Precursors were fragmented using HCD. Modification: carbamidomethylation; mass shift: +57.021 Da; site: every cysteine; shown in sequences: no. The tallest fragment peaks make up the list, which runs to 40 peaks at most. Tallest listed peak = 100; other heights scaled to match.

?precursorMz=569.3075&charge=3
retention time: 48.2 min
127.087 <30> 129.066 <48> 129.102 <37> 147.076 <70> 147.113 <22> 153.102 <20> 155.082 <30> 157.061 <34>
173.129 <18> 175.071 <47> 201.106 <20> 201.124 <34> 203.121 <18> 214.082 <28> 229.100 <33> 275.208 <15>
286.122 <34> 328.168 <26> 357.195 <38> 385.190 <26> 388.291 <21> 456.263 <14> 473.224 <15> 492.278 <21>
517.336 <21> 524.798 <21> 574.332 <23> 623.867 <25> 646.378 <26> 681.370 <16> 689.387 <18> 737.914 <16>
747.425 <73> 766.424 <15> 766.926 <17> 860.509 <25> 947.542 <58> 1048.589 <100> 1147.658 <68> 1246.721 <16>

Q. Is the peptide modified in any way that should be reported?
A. No, nothing to report.

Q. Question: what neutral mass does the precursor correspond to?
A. 1704.901 Da. Working: subtract the proton mass 1.00728 from the m/z, then multiply by 3.

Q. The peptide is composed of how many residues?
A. It has 16 residues.

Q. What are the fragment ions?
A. internal GP-CO 127.087; y1-H2O 129.102; a2 147.076; y1 147.113; internal GP 155.082; b2-H2O 157.061; internal VT-CO 173.129; b2 175.071; internal PM-CO 201.106; internal VT 201.124; b3-H2O 214.082; internal PM 229.100; y2 275.208; internal GPM 286.122; internal PMV 328.168; internal GPMV 385.190; y3 388.291; internal LTEE 473.224; y13^3 492.278; y4 517.336; y9^2 524.798; y10^2 574.332; y11^2 623.867; y5 646.378; y12^2 689.387; y13^2 737.914; y6 747.425; y14^2 766.424; y14^2+i 766.926; y7 860.509; y8 947.542; y9 1048.589; y10 1147.658; y11 1246.721

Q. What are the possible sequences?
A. SSGPMVVTSLTEELKK
Posterior probability: 0.99
Other contenders: none found